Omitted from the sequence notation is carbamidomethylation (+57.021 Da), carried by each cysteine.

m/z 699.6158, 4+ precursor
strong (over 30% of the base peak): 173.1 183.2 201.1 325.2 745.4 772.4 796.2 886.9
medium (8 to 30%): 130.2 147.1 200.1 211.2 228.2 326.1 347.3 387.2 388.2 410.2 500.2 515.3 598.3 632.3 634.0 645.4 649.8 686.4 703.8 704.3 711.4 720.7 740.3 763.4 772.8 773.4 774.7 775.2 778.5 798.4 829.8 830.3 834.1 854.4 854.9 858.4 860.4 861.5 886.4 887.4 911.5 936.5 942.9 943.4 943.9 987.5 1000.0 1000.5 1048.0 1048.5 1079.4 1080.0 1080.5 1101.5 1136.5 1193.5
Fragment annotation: 147.1 y1 | 173.1 a2 | 183.2 b2-H2O | 201.1 b2 | 228.2 y2-H2O | 347.3 y3 | 686.4 y6 | 703.8 y13^2+ | 772.4 y14^2+ | 796.2 y21^3+ | 798.4 b7 | 829.8 y15^2+ | 886.9 y16^2+ | 911.5 b8 | 943.4 y17^2+ | 1000.0 y18^2+ | 1080.0 y19^2+ | 1136.5 y20^2+ | 1193.5 y21^2+
Peptide: TVPLNLCLILDHSGSM[+15.9949]EGRPLETVK
Certainty: very high, 99%
Molecular formula: C120H203N33O39S2; Monoisotopic mass: 2794.4357 Da; Intensity explained: 38%; Bonds covered: 13 of 24; Precursor neutral mass: 2794.434 Da; Residues the ladder does not order: T1-V2, P3-L4, S13-R19, P20-E22, T23-V24

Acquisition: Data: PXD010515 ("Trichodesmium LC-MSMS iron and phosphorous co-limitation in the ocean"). The sample was sourced from Trichodesmium erythraeum IMS101. Sample conditions: strain: IMS101. Digest: trypsin. Source instrument: Orbitrap Fusion. The fragment scans are low resolution (about ±0.5 m/z).